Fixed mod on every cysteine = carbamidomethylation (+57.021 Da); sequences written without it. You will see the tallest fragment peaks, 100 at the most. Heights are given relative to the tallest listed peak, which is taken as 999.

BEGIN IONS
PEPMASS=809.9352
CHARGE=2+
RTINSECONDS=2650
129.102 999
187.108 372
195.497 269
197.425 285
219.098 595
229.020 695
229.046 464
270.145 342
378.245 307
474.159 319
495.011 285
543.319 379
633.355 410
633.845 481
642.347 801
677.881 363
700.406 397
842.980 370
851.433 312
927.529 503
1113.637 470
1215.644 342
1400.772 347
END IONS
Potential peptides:
1. KTKENVVQSVTSVAE: 90%
PTMs: none | Formula: C68H119N19O26 | Mass error: -0.9 ppm | Share of listed intensity explained: 31% | Bonds covered: 4 of 14 | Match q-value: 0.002 | From protein: Gamma-synuclein (SNCG, O76070) | Protein's organism: Homo sapiens | Residues the ladder does not order: K1-V6, V7-Q8, S9-V10, T11-V13, A14-E15
Identified fragments: y2 (219.098), b6 (700.406), b8 (927.529), b10 (1113.637), b13 (1400.772), b12-H2O(2+) (642.347)

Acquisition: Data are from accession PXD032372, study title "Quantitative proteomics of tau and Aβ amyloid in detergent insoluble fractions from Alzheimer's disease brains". Origin (species): Homo sapiens. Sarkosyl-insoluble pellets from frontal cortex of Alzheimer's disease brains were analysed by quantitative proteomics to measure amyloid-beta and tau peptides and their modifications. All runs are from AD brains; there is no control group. Recorded for this sample: material: frontal cortex; clinical group: Alzheimer's disease. Proteins were subjected to digestion with Lys-N. The instrument in this experiment was Orbitrap Eclipse; ions were fragmented by HCD.